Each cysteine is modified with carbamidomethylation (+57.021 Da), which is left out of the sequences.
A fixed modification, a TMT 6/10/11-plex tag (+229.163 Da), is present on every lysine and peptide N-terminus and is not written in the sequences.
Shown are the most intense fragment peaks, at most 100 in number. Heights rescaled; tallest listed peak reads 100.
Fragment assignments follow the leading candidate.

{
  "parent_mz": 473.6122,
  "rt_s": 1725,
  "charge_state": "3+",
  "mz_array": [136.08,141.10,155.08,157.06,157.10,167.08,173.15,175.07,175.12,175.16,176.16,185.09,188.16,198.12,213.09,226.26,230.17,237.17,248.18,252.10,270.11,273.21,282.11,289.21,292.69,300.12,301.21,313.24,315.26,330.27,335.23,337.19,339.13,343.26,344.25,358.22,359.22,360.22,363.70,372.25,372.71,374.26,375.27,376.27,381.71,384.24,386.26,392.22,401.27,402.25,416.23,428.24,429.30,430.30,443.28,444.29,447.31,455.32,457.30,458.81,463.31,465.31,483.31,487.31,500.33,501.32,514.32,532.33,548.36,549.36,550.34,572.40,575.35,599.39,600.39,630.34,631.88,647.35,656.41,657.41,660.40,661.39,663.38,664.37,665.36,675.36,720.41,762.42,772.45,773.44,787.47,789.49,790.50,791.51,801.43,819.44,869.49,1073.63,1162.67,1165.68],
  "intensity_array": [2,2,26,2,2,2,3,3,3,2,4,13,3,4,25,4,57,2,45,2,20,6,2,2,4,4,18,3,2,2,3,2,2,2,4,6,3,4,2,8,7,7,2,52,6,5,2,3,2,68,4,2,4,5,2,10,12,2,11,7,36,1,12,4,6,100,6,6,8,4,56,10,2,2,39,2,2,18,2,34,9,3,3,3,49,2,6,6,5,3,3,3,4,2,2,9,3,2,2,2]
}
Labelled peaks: y1 at 376.27; y2 at 463.31; y3 at 550.34; y4 at 665.36; y5 at 762.42; y5++ at 381.71; y6 at 819.44; b1 at 301.21; b2 at 402.25; b3 at 501.32; b4 at 600.39; b5 at 657.41; b7 at 869.49; y3-H2O at 532.33; y4-H2O at 647.35; y5-H2O++ at 372.71; y6-H2O at 801.43; b2-H2O at 384.24; b3-H2O at 483.31; a1 at 273.21; a2 at 374.26; a4 at 572.40; int. GP at 155.08; int. SS-H2O at 157.06; int. VG at 157.10; int. SS at 175.07; int. PD-CO at 185.09; int. PD at 213.09; int. GPD at 270.11; int. PDS-H2O at 282.11; int. PDS at 300.12; whole tag at 230.17
Possible sequences:
  ATVVGPDSSK, almost certain
Calculated monoisotopic mass: 1417.8182 Da
Precursor mass error: -2.4 ppm
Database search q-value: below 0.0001
Protein: Protein RRP5 homolog (PDCD11, Q14690)
Residues whose order the peaks leave open: none

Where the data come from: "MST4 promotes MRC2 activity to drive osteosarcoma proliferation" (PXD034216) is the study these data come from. Source species: Homo sapiens. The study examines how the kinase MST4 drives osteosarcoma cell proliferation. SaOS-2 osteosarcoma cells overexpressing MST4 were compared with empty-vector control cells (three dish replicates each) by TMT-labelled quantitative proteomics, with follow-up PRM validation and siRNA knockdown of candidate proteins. Experimental condition: strain: SaOS-2; material: osteosarcoma cells; tmt mix: MST4 overexpression and empty vector control, three replicates each. Protease: trypsin. Instrument: Orbitrap Fusion, HCD.